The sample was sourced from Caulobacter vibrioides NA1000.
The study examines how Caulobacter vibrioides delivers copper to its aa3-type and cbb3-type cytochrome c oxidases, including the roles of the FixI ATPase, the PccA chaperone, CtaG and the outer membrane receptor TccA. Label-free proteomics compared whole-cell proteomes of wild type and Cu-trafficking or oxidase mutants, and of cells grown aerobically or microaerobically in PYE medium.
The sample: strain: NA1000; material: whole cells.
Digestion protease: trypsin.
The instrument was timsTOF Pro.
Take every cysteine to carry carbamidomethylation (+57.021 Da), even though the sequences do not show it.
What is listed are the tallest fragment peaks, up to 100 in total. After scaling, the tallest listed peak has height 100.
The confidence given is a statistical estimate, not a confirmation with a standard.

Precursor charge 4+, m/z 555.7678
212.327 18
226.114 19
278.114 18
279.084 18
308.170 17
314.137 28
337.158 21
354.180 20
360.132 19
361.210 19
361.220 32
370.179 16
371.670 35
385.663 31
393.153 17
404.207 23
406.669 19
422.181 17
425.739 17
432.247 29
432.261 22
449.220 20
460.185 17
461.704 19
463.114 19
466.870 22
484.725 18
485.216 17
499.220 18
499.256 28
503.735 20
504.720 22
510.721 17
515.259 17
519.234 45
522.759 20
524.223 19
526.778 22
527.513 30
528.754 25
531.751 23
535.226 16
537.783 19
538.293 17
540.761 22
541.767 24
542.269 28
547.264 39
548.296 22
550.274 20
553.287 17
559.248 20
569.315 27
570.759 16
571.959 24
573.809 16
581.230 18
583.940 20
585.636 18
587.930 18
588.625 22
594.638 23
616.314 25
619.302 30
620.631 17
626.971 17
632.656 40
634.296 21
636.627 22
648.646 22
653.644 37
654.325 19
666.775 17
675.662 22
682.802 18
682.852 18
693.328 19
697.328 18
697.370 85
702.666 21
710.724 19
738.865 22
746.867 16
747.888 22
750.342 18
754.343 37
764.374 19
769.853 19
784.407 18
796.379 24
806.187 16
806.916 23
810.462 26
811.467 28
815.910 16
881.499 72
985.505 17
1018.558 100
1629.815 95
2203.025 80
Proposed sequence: GGFNNTHGAAM[Oxidation]AGHAIQHAVSR (almost certain)
PTMs: oxidation on M11
Elemental formula: C92H142N34O29S
Explained intensity: 25%
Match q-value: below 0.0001
Protein: acetyl-CoA C-acyltransferase (CCNA_03575, A0A0H3CFB3)
Residues: 20-41
Organism: Caulobacter vibrioides
Stretches of unproven order: F3-T6, G8-A9, A10-M11, S21-R22
Peak labels:
int HAV	308.170
y3	361.220
y8-H2O++	432.247
y4	432.261
y10++	538.293
y5	569.315
y11++	573.809
b20+++	653.644
y13++	682.852
y6	697.370
y20+++	702.666
y15++	746.867
y7	810.462
y8	881.499
y9	1018.558
y16	1629.815